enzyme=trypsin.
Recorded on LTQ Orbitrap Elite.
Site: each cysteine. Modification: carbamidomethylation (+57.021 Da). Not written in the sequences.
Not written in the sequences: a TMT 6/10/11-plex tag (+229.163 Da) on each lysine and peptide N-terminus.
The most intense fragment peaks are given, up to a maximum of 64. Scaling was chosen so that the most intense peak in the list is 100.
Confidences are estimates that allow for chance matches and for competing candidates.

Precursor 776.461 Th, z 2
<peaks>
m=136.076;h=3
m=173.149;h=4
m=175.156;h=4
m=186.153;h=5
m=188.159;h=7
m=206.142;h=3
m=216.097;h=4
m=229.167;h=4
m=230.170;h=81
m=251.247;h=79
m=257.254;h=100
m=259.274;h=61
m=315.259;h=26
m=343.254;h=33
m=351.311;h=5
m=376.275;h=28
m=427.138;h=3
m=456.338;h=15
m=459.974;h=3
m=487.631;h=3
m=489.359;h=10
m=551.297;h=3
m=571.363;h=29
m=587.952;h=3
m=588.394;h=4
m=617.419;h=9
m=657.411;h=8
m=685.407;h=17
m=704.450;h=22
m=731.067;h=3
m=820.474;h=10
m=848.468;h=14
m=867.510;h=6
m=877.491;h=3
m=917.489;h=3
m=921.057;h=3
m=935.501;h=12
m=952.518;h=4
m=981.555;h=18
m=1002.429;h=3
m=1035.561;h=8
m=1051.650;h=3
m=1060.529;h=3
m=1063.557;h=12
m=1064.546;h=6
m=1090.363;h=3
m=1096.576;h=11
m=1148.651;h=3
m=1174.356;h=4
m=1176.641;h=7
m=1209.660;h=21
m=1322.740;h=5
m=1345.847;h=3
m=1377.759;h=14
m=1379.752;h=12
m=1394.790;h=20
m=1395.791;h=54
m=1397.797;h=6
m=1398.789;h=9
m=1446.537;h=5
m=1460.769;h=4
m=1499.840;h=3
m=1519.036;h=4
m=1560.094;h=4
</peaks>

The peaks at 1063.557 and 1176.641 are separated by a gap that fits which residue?
Delta = 113.084; match: leucine or isoleucine (L/I) (residue mass 113.084).

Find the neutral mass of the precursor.
From (m/z − 1.00728) × 2 we get 1550.907 Da.

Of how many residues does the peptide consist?
9 amino acid residues.

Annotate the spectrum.
y1 +K = 376.275 | y2 +L = 489.359 | y3 +Q = 617.419 | y4 +S = 704.450 | y5 +Y = 867.510 | y6 +N = 981.555 | y7 +D = 1096.576 | y8 +I = 1209.660 | b1 +I = 343.254 | b2 +I = 456.338 | b3 +D = 571.363 | b4 +N = 685.407 | b5 +Y = 848.468 | b6 +S = 935.501 | b7 +Q = 1063.557 | b8 +L = 1176.641 | b6-H2O = 917.489 | a1 = 315.259 | a4 = 657.411 | a5 = 820.474 | a7 = 1035.561 | a8 = 1148.651 | imm Y = 136.076 | whole tag = 230.170

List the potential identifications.
- IIDNYSQLK, probability 99%

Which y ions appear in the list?
y1, y2, y3, y4, y5, y6, y7 and y8.

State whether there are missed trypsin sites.
The peptide contains none.

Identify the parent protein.
Uncharacterized protein (MGAL_10B005637, A0A8B6FYG0), residues 606 to 614.